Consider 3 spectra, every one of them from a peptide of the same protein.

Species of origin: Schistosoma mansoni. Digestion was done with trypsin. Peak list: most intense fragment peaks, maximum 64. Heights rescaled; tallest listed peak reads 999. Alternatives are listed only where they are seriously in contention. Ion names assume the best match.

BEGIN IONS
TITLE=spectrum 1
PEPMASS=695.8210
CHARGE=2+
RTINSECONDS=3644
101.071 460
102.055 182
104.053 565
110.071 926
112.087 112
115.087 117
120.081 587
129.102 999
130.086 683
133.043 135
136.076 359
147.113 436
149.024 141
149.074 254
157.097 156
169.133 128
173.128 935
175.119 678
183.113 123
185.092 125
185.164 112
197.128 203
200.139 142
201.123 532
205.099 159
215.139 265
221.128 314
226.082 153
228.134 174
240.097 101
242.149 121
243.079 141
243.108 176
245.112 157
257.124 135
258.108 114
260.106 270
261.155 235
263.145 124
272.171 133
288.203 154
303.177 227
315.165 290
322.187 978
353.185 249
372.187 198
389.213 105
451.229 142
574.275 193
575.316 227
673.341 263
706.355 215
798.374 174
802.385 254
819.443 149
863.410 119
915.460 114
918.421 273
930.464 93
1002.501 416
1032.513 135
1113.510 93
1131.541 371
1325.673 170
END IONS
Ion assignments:
- 101.071: Imm-Q
- 102.055: Imm-E
- 104.053: Imm-M
- 110.071: Imm-H
- 112.087: Imm-R-NH3
- 120.081: Imm-F
- 175.119: y1+
- 243.079: b2-NH3+
- 260.106: b2+
- 322.187: y2+
- 574.275: y4+
- 673.341: y5+
- 802.385: y6+
- 915.460: y7+
- 1002.501: y8+
- 1131.541: y9+
Top candidate: MQESLEVHDFR
Certainty: very strong, 99%
Lower-ranked matches: none

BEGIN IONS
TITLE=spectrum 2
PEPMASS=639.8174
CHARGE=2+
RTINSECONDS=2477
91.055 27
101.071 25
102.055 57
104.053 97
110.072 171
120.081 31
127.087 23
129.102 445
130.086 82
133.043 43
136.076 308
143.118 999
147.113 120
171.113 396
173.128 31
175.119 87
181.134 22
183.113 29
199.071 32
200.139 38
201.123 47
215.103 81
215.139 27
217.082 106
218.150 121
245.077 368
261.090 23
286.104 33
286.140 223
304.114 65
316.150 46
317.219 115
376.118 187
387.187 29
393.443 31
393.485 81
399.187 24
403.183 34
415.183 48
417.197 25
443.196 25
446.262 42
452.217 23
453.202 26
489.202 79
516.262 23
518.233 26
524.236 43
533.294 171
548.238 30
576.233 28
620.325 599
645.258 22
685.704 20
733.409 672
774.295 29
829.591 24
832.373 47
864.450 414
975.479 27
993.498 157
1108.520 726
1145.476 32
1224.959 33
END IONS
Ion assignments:
- 102.055: Imm-E
- 104.053: Imm-M
- 129.102: y1-H2O+
- 130.086: y1-NH3+
- 143.118: a2+
- 147.113: y1+
- 171.113: b2+
- 199.071: int SE-H2O
- 200.139: y2-H2O+
- 201.123: y2-NH3+
- 215.103: int VD
- 217.082: int SE
- 218.150: y2+
- 245.077: int DE
- 261.090: int EM
- 286.104: int SSE-H2O
- 286.140: b3+
- 304.114: int SSE
- 316.150: int SEV
- 317.219: y3+
- 376.118: int DEM
- 387.187: a4+
- 403.183: int SSEV
- 415.183: b4+
- 417.197: int LSSE
- 446.262: y4+
- 489.202: int DEML
- 516.262: y5-NH3+
- 533.294: y5+
- 620.325: y6+
- 733.409: y7+
- 864.450: y8+
- 975.479: y9-H2O+
- 993.498: y9+
- 1108.520: y10+
Top candidate: AVDEMLSSEVAK
Certainty: very strong, 99%
Lower-ranked matches: none

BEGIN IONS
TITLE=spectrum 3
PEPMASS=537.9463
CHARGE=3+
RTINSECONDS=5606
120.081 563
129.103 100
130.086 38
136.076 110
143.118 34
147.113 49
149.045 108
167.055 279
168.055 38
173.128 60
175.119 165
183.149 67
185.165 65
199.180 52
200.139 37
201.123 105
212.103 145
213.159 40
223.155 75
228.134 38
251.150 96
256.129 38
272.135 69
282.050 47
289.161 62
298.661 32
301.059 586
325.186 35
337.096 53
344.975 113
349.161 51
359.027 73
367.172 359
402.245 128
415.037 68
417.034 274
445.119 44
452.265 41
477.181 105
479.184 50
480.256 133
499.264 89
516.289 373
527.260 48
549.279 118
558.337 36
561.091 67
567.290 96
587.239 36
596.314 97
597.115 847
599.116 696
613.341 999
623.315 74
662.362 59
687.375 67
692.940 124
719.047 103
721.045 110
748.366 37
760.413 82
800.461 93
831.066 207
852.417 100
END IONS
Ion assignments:
- 120.081: Imm-F
- 173.128: int IS-CO
- 175.119: y1+
- 200.139: int NI-CO
- 201.123: int IS
- 212.103: b2-H2O+
- 223.155: int HI-CO
- 228.134: int NI
- 251.150: int HI
- 272.135: y2-NH3+
- 289.161: y2+
- 298.661: y5-NH3++
- 325.186: int PNI
- 349.161: b3-H2O+
- 367.172: b3+
- 402.245: y3+
- 452.265: a4+
- 480.256: b4+
- 499.264: y4-NH3+
- 516.289: y4+
- 549.279: b5-H2O+
- 567.290: b5+
- 596.314: y5-NH3+
- 613.341: y5+
- 662.362: b6-H2O+
- 760.413: y6+
- 852.417: b8+
Top candidate: TQHISIGDFPNINR
Certainty: very strong, 99%
Lower-ranked matches: none

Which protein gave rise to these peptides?
Eh domain containing/past-1-related (A0A3Q0KGY0).

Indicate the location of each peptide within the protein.
TQHISIGDFPNINR (343-356), MQESLEVHDFR (357-367), AVDEMLSSEVAK (379-390).

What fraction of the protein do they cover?
37 of 544 residues covered (7%).